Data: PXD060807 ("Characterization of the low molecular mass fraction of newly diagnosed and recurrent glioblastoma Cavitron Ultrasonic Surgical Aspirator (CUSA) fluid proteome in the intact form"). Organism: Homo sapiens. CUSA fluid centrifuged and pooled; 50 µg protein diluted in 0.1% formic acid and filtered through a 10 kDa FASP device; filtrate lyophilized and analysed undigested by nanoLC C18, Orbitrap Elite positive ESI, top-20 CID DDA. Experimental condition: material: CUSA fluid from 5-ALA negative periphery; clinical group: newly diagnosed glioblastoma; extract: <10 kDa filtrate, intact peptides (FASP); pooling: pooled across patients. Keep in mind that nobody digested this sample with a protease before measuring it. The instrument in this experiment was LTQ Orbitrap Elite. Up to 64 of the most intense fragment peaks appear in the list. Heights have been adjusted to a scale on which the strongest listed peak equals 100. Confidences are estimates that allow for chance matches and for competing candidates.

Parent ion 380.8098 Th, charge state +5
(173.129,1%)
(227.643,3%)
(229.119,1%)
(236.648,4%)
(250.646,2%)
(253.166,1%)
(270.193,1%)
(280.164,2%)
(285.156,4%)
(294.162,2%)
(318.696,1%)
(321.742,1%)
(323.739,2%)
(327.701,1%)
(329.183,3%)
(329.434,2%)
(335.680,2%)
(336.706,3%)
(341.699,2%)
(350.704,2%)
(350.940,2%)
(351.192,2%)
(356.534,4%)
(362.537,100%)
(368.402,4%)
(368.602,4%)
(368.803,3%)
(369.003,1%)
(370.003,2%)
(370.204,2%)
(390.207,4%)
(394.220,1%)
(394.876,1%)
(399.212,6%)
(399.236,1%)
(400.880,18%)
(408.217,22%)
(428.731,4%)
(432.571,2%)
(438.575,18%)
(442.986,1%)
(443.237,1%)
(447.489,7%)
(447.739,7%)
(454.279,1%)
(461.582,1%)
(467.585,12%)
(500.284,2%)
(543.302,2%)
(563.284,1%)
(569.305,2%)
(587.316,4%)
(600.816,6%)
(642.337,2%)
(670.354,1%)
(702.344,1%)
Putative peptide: IRETSLDTKSVSEGHLK - 0.99
Molecular formula: C80H138N24O29; Calculated mass: 1899.0062 Da; Error: +3.4 ppm; Share of listed intensity explained: 75%; Protein: Glial fibrillary acidic protein (GFAP, P14136); Position in protein: 389-405; Protein's organism: Homo sapiens; Observed mass: 1899.013 Da
Matched peaks: 362.537 y_10(3+), 408.217 b_7(2+), 400.880 y_11(3+), 438.575 y_12(3+), 467.585 y_13(3+), 600.816 y_11(2+), 399.212 b_7-18(2+), 285.156 b_5-18(2+), 587.316 b_5, 428.731 y_8(2+), 227.643 y_4(2+), 543.302 y_10(2+), 294.162 b_5(2+), 500.284 b_4, 341.699 b_6-18(2+), 335.680 y_6(2+), 350.704 b_6(2+), 250.646 b_4(2+), 569.305 b_5-18, 670.354 y_6, 229.119 int(LD), 270.193 b_2, 454.279 y_4, 399.236 b_3, 253.166 b_2-17